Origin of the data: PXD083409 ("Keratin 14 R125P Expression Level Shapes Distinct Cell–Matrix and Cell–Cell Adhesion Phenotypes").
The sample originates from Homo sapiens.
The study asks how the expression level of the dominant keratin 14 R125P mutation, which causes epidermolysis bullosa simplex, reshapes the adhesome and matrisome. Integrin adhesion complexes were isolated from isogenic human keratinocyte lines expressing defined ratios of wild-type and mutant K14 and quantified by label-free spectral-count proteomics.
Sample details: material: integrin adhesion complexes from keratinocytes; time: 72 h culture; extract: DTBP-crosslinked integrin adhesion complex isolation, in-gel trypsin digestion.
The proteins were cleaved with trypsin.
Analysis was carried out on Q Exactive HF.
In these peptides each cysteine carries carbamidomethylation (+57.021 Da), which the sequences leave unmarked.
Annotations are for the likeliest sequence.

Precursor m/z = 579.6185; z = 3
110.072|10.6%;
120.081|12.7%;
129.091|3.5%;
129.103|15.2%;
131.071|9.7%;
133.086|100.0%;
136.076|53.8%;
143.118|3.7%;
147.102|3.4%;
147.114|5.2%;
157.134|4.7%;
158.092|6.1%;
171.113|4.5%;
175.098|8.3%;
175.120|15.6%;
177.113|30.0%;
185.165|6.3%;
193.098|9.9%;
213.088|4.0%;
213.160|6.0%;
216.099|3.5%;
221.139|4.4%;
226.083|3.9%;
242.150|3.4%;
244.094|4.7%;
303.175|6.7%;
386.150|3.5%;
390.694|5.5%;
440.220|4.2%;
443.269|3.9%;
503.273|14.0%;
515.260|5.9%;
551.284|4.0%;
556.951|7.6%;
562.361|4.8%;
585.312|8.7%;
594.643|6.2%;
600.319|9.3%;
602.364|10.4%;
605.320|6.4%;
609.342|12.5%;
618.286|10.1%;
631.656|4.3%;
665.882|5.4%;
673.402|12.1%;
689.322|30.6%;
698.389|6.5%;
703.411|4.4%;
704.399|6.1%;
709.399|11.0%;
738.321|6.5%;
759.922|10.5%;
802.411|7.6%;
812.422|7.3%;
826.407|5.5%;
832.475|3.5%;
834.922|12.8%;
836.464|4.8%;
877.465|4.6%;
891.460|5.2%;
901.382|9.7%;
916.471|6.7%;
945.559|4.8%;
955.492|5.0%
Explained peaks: y1 at 175.120, y5 at 602.364, y6 at 673.402, y7 at 836.464, y14²⁺ at 826.407, y14³⁺ at 551.284, b3 at 386.150, b7 at 738.321, b8 at 901.382, y1-NH3 at 158.092, imm(H) at 110.072, imm(Y) at 136.076
Candidate sequences:
1. [Formyl]-GYHPPSAYYAVSQLR 60%
2. GYHPPS[Formyl]AYYAVSQLR 5%